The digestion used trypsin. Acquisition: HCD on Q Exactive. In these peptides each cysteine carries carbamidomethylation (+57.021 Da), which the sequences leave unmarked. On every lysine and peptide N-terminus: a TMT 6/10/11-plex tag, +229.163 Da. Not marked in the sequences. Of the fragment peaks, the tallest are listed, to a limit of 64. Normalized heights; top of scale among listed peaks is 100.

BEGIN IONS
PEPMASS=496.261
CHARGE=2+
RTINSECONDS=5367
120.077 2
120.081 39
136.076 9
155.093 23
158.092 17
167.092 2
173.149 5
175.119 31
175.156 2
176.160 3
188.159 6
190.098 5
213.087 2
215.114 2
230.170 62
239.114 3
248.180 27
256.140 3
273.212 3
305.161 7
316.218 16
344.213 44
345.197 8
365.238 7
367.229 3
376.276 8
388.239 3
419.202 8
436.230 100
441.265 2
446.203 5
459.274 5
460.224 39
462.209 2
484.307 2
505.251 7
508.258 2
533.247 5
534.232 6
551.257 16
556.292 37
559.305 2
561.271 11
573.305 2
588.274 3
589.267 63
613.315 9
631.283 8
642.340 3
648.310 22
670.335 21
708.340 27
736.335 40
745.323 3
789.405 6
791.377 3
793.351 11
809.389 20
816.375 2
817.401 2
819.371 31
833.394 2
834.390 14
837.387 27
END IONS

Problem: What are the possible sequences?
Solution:
- NPN[+0.9840]GGFR	near certain, 99%

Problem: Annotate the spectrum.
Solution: 120.08 is imm F; 158.09 is y1-NH3; 175.12 is y1; 213.09 is internal PN[+0.9840]; 230.17 is tag ion; 305.16 is y2-NH3; 316.22 is a1; 344.21 is b1; 419.20 is y4-NH3; 436.23 is y4; 441.27 is b2; 534.23 is y5-NH3; 551.26 is y5; 556.29 is b3; 613.32 is b4; 631.28 is y6-NH3; 642.34 is a5; 648.31 is y6; 670.34 is b5; 789.41 is a6; 817.40 is b6